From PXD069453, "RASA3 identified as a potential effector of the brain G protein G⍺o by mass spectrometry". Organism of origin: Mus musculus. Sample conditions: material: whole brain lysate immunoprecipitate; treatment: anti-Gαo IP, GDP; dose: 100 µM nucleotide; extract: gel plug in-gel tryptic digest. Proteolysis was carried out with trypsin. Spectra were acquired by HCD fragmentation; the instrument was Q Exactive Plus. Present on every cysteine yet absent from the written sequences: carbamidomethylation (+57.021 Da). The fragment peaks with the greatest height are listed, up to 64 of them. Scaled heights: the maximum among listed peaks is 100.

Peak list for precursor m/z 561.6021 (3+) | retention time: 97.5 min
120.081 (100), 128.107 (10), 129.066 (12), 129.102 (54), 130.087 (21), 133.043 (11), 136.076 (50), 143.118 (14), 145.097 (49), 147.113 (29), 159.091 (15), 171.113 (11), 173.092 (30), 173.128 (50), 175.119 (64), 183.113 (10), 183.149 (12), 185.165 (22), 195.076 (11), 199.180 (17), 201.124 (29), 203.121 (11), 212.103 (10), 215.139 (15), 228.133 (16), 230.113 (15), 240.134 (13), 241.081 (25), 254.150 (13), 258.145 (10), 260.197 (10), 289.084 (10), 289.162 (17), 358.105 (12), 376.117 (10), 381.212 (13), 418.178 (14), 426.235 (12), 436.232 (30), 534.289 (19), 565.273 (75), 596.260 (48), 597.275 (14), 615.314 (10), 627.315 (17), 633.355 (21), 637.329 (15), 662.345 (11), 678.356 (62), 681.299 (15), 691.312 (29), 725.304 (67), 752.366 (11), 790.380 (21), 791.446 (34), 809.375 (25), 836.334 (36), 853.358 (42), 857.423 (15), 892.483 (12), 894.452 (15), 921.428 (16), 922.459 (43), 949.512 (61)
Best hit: EKGVNSFMVYM[+15.9949]AYK
Chance of being right: 99%
PTMs: oxidation on M11 | Share of listed intensity explained: 25% | Backbone bonds with an ion: 7 of 13 | Observed mass: 1681.784 Da | Stretches of unproven order: E1-K2, G3-S6, Y10-M11, A12-Y13
Fragment annotation:
120.081,immonium F
129.102,y(1)-H2O
130.087,y(1)-NH3
136.076,immonium Y
147.113,y(1)
240.134,b(2)-H2O
258.145,b(2)
381.212,y(3)
615.314,b(6)
627.315,y(5)-CH4SO
691.312,y(5)
790.380,y(6)
857.423,y(7)-CH4SO
921.428,y(7)